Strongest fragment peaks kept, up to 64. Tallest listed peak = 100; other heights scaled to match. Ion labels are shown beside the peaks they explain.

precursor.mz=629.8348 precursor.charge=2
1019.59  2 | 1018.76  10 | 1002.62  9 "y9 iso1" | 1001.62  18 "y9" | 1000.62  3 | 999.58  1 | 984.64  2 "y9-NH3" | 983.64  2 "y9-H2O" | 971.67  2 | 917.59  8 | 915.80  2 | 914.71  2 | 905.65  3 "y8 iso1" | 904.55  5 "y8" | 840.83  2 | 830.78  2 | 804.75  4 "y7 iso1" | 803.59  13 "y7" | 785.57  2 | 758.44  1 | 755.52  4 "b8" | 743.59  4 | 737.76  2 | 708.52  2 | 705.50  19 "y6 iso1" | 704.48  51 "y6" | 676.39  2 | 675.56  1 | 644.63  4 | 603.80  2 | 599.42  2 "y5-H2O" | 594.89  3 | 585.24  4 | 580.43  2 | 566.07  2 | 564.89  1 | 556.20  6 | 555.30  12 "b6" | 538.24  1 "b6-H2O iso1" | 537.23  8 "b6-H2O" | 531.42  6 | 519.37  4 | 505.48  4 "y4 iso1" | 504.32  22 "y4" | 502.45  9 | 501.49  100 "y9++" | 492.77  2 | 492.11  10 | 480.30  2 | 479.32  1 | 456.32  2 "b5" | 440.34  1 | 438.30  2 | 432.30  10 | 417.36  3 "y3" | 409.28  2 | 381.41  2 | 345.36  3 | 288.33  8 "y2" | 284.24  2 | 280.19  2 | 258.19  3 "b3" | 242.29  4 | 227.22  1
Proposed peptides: {"AGEPTVSLSELR": "secure"}
Chemical formula: C53H91N15O20
Calculated mass: 1257.6565 Da
Bonds covered: 7 of 11
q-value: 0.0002
Precursor neutral mass: 1257.655 Da
Residues the ladder does not order: A1-E3, S7-L8, L11-R12

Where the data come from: The sample analysed here came from Sus scrofa domesticus. SDS protein extraction, SDS-PAGE (4-20%) cut into 20 bands, in-gel digestion, C18 zip-tip cleanup; nanoLC (PepMap C18 50 cm, 90 min gradient) on LTQ Orbitrap Velos, positive DDA top-20 CID. Sample details: strain: Pietrain; material: epididymal spermatozoa; health: mature fertile; fraction: gel band 19; extract: SDS extraction, SDS-PAGE in-gel tryptic digest. The sample was digested using trypsin. Fragment spectra were generated by CID and measured on LTQ Orbitrap Velos. Fragment m/z values are accurate only to about 0.5.